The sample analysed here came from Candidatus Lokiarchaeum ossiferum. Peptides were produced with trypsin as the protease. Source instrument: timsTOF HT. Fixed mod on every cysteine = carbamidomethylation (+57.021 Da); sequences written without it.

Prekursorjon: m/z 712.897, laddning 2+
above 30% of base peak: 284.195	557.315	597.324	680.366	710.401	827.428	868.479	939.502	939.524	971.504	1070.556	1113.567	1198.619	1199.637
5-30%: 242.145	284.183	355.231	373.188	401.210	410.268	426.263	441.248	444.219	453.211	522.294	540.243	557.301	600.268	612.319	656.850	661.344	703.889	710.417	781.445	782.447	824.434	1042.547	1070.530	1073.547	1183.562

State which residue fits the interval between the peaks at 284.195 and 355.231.
The gap equals 71.036 and corresponds to alanine (A), which has a residue mass of 71.037.

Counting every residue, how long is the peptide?
It contains 14 residues.

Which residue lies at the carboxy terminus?
K = lysine.

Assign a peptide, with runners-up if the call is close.
LLGAMASALYSISK, 99%

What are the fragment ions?
  597.32 y5
  710.40 y6 +L
  781.45 y7 +A
  868.48 y8 +S
  939.52 y9 +A
  1070.56 y10 +M
  1198.62 y12 +GA
  284.20 b3 +LLG
  355.23 b4 +A
  557.32 b6 +MA
  703.89 precursor-H2O++
  373.19 internal-LGAM

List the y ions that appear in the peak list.
y5, y6, y7, y8, y9, y10 and y12.